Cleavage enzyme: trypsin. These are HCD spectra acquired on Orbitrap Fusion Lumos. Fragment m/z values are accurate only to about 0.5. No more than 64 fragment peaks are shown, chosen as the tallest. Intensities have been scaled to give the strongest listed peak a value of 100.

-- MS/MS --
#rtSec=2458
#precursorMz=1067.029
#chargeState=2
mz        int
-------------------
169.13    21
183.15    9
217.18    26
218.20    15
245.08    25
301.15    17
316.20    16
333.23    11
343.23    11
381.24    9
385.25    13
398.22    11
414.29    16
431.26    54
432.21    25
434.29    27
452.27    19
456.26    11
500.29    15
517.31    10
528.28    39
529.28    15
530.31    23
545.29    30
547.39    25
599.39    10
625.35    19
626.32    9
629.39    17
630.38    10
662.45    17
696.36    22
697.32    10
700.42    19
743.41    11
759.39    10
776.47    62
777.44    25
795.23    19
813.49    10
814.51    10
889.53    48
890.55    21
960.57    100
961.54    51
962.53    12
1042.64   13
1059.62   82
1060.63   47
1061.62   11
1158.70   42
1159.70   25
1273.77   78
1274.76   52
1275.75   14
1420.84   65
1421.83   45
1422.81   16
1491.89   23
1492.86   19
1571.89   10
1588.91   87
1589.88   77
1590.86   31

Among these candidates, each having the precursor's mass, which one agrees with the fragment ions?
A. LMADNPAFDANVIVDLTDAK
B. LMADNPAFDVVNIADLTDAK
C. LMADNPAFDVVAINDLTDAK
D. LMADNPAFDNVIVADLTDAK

Select C (LMADNPAFDVVAINDLTDAK). The b and y ions that match come to 15 for A, 18 for B, 20 for C and 15 for D.

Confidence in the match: firm
What each peak is: 217.18 a2; 218.20 y2; 245.08 b2; 316.20 b3; 333.23 y3; 431.26 b4; 434.29 y4; 517.31 a5; 528.28 b5-NH3; 529.28 b5-NH3 iso1; 530.31 y5-NH3 or y10^2; 545.29 b5; 547.39 y5; 625.35 b6-NH3; 626.32 b6-NH3 iso1; 662.45 y6; 696.36 b7-NH3; 697.32 b7-NH3 iso1; 759.39 y7-NH3; 776.47 y7; 777.44 y7 iso1; 795.23 y15^2; 889.53 y8; 890.55 y8 iso1; 960.57 y9; 961.54 y9 iso1; 1042.64 y10-NH3; 1059.62 y10; 1060.63 y10 iso1; 1158.70 y11; 1159.70 y11 iso1; 1273.77 y12; 1274.76 y12 iso1; 1420.84 y13; 1421.83 y13 iso1; 1491.89 y14; 1492.86 y14 iso1; 1571.89 y15-NH3; 1588.91 y15; 1589.88 y15 iso1